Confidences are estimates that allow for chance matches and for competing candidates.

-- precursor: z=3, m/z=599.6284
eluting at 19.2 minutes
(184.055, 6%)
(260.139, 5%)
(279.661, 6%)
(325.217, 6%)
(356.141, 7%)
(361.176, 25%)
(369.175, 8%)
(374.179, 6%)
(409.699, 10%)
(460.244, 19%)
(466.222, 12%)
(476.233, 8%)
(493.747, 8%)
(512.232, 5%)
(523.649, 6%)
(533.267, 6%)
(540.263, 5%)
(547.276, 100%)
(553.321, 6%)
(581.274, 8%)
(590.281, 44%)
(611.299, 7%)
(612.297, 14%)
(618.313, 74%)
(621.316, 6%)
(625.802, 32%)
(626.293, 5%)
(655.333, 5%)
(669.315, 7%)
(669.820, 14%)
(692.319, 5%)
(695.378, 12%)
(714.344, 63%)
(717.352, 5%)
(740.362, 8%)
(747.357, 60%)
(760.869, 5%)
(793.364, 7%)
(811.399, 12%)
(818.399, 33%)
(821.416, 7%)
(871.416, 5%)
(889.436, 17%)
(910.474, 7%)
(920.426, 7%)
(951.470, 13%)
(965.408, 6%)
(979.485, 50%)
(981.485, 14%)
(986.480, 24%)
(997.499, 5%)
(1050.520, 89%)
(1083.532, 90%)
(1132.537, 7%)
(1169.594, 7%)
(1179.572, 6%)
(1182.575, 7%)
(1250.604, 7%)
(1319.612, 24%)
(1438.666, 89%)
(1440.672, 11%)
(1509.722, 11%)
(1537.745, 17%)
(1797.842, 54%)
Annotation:
y3	361.176
y4	460.244
y5	547.276
y6	618.313
y7	747.357
y7++	374.179
y8	818.399
y8++	409.699
y9	889.436
y10	986.480
y10++	493.747
y11	1083.532
y14	1438.666
y15	1537.745
b2	260.139
b6	714.344
b7	811.399
b9	979.485
b10	1050.520
b11	1179.572
b11++	590.281
b12	1250.604
b12++	625.802
b13++	669.315
y9-H2O	871.416
y11-H2O++	533.267
y15-NH3++	760.869
b11-H2O++	581.274
b13-H2O	1319.612
internal-PEE	356.141
internal-PAAE	369.175
internal-PPAAE	466.222
What it could be: {"MKVPEEPPAAEASVADR": "almost certain, 99%"}
Modifications: none
Bonds covered: 11 of 16
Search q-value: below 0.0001
Observed mass: 1795.863 Da
Stretches of unproven order: M1-K2, P4-E6, A15-R17

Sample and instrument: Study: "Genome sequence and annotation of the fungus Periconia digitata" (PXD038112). Derived from Periconia digitata. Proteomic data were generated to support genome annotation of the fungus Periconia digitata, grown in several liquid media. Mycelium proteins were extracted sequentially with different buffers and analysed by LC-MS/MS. Sample details: strain: Y3 (CNCM I-4278); material: mycelium. The peptides result from digestion with trypsin. Tandem mass spectra were obtained on timsTOF Pro.